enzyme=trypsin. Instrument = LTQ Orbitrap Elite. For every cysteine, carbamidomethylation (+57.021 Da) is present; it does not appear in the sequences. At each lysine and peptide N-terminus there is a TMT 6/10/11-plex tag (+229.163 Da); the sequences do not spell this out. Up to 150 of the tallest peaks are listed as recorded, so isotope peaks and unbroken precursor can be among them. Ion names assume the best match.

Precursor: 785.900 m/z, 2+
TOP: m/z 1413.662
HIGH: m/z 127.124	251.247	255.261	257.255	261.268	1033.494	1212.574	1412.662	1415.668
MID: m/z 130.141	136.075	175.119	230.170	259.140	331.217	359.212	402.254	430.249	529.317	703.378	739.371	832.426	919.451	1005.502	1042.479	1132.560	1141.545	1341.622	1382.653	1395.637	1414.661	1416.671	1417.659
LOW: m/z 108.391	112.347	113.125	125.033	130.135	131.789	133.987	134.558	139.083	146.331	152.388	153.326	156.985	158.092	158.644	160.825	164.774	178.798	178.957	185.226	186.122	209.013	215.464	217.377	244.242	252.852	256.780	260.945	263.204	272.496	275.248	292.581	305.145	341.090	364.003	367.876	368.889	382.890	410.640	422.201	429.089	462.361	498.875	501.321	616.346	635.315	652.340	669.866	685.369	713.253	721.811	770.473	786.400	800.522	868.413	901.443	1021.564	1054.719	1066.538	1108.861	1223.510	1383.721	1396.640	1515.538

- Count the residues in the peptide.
  12 residues in total.

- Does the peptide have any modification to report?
  Negative.

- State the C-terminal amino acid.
  Residue: arginine (R).

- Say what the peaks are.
  - 175.119: y1 +R
- 652.340: y5
- 739.371: y6 +S
- 868.413: y7 +E
- 1042.479: y9 +SS
- 1141.545: y10 +V
- 1212.574: y11 +A
- 359.212: b1 +E
- 430.249: b2 +A
- 529.317: b3 +V
- 616.346: b4 +S
- 703.378: b5 +S
- 832.426: b6 +E
- 919.451: b7 +S
- 1033.494: b8 +N
- 1132.560: b9 +V
- 158.092: y1-NH3
- 259.140: y2-NH3
- 422.201: y3-NH3
- 635.315: y5-NH3
- 685.369: b5-H2O
- 901.443: b7-H2O
- 331.217: a1
- 402.254: a2
- 501.321: a3
- 1005.502: a8
- 136.075: Y immonium
- 230.170: tag ion
- 127.124: reporter ion
- 130.135: reporter ion
- 130.141: reporter ion

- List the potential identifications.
  #1 EAVSSESNVYTR (0.99)

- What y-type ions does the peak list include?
  y1, y5, y6, y7, y9, y10 and y11.